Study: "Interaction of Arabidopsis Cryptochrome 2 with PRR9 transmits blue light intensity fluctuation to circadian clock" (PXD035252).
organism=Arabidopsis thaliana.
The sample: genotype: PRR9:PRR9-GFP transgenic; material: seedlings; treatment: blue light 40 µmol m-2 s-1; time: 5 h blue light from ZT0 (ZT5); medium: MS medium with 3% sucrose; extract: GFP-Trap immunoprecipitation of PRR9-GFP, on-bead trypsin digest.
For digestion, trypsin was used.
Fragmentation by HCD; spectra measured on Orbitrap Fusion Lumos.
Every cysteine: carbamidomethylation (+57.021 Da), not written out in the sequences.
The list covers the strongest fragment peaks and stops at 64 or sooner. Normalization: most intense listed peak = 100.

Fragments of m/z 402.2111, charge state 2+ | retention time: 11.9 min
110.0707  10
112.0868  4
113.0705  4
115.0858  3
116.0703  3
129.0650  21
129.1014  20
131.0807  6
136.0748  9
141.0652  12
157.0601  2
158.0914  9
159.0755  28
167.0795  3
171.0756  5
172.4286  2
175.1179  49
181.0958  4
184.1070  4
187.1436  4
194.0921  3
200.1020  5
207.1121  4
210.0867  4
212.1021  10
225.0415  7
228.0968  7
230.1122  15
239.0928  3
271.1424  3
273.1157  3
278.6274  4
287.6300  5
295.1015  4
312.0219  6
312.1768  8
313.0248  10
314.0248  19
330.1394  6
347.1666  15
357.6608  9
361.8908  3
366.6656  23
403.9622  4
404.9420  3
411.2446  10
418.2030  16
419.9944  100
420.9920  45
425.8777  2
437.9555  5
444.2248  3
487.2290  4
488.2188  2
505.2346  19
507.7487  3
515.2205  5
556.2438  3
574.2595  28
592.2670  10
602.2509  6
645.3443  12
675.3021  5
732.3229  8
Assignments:
immonium H 110.0707
immonium R-NH3 112.0868
a_2 131.0807
immonium Y 136.0748
b_2-H2O 141.0652
y_1-NH3 158.0914
b_2 159.0755
y_1 175.1179
b_3-H2O 212.1021
b_3 230.1122
y_2 312.1768
y_3 411.2446
y_5 645.3443
Candidate sequences:
- GTAYVHR: strong
Modifications: none
Calculated monoisotopic mass: 802.4086 Da
Mass error: -1.2 ppm
Intensity explained: 27%
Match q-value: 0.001
Precursor neutral mass: 802.408 Da
Stretches of unproven order: G1-T2